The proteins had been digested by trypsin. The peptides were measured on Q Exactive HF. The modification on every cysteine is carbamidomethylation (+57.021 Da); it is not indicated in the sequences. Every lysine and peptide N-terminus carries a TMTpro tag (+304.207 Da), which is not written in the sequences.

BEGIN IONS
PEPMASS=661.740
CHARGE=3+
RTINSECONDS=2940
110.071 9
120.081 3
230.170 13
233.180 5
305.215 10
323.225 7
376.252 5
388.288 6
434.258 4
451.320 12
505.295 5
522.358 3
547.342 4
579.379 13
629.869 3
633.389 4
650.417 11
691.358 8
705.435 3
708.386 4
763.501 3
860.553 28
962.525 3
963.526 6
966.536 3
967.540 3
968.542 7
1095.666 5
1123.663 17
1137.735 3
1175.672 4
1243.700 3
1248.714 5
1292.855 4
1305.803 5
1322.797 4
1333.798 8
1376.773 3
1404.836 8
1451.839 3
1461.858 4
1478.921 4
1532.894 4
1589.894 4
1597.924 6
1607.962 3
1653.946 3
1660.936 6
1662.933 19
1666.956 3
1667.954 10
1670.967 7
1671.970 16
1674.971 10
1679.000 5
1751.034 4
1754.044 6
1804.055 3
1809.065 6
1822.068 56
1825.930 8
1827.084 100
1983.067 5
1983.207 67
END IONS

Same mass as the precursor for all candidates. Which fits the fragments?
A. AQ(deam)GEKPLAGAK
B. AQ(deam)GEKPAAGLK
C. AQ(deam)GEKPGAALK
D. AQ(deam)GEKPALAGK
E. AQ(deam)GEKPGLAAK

A, i.e. AQ(deam)GEKPLAGAK. b and y ions matched to peaks: 17 for A, 11 for B, 11 for C, 13 for D and 13 for E.

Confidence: very high
Annotated peaks: 451.320 (y1) | 522.358 (y2) | 579.379 (y3) | 650.417 (y4) | 763.501 (y5) | 860.553 (y6) | 1292.855 (y7) | 1478.921 (y9) | 1607.962 (y10) | 376.252 (b1) | 505.295 (b2) | 691.358 (b4) | 1123.663 (b5) | 1333.798 (b7) | 1404.836 (b8) | 1461.858 (b9) | 1532.894 (b10) | 633.389 (y4-NH3) | 1095.666 (a5) | 1305.803 (a7) | 1983.207 (precursor) | 305.215 (whole tag)